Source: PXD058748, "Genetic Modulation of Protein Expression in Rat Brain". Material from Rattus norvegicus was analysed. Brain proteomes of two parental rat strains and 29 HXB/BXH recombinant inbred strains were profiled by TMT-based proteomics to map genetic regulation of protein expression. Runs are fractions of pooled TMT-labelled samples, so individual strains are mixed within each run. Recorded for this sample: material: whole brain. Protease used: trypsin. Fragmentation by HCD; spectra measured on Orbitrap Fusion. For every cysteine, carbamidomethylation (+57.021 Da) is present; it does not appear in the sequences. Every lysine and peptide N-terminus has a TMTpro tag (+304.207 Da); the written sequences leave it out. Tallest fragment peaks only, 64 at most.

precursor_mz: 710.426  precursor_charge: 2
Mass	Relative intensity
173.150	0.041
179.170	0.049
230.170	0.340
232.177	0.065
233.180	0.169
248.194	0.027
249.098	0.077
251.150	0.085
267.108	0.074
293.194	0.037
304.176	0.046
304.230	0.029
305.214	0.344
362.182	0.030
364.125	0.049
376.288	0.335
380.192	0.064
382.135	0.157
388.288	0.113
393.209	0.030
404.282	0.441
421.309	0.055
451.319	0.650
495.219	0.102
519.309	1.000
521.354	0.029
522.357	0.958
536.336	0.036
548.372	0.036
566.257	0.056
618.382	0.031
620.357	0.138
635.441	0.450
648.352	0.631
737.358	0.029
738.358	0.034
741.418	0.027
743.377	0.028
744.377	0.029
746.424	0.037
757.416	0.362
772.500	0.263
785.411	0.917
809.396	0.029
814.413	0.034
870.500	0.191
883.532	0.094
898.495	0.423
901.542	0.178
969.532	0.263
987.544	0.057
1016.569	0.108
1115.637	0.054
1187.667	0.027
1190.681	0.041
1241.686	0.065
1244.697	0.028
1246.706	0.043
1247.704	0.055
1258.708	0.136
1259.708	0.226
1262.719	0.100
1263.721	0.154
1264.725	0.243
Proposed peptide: VDEHLAK
Estimated confidence: 99%
Share of listed intensity explained: 76%
Backbone bonds with an ion: 6 of 6
Protein match: Annexin A3 (Anxa3, P14669)
Position in protein: 171-177
Organism: Rattus norvegicus
Observed mass: 1418.837 Da
Order not shown by the fragments: none
Ions assigned:
y1 +K: 451.32
y2 +A: 522.36
y3 +L: 635.44
y4 +H: 772.50
y5 +E: 901.54
y6 +D: 1016.57
b1 +V: 404.28
b2 +D: 519.31
b3 +E: 648.35
b4 +H: 785.41
b4^2: 393.21
b5 +L: 898.50
b6 +A: 969.53
y5-H2O: 883.53
a1: 376.29
a3: 620.36
a4: 757.42
a5: 870.50
internal EH-H2O: 249.10
internal HL: 251.15
internal EH: 267.11
internal EHL-H2O: 362.18
internal DEH-H2O: 364.13
internal EHL: 380.19
internal DEH: 382.14
internal DEHL: 495.22
intact tag: 305.21